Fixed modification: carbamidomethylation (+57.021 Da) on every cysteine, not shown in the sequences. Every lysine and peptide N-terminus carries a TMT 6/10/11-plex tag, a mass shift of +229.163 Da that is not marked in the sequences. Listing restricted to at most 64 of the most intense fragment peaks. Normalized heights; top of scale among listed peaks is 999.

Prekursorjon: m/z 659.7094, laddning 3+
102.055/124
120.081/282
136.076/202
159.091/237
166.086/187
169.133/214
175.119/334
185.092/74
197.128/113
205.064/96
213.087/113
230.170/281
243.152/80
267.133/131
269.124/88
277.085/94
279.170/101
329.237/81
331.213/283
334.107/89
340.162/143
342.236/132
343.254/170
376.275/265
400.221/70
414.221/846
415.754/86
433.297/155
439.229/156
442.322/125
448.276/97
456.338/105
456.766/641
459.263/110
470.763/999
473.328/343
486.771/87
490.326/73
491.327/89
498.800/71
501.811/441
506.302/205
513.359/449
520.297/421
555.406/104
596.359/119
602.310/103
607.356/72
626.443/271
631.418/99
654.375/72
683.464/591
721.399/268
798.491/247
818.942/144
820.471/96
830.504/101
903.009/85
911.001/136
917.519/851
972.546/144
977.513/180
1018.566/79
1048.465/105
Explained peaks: {"y(8)": 917.52, "b(5)": 683.46, "b(3)": 513.36, "y(1)": 175.12, "immonium F": 120.08, "whole tag": 230.17, "b(4)": 626.44, "y(6)": 721.40, "b(2)": 442.32, "immonium E": 102.06, "y(8)^2+": 459.26, "b(6)": 830.50, "y(7)": 820.47, "internal GM(ox)E": 334.11, "b(1)": 329.24, "y(9)": 1018.57, "y(5)": 607.36, "internal NTAI": 400.22}
Possible identities:
* VLALGM(ox)ETPVNTAIFR, secure, 99%
Calculated monoisotopic mass: 1976.0968 Da
Cleavages seen: 12 of 15
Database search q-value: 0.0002
Neutral mass: 1976.106 Da
Order not shown by the fragments: T12-F15

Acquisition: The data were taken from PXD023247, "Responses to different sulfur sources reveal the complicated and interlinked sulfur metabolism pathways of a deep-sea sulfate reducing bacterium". The sample was sourced from Oceanidesulfovibrio marinus. Sample details: run type: fraction series; strain: CS1; material: cells. Peptides were produced with trypsin as the protease. The fragmentation method was HCD, and the measurements were made on Q Exactive Plus.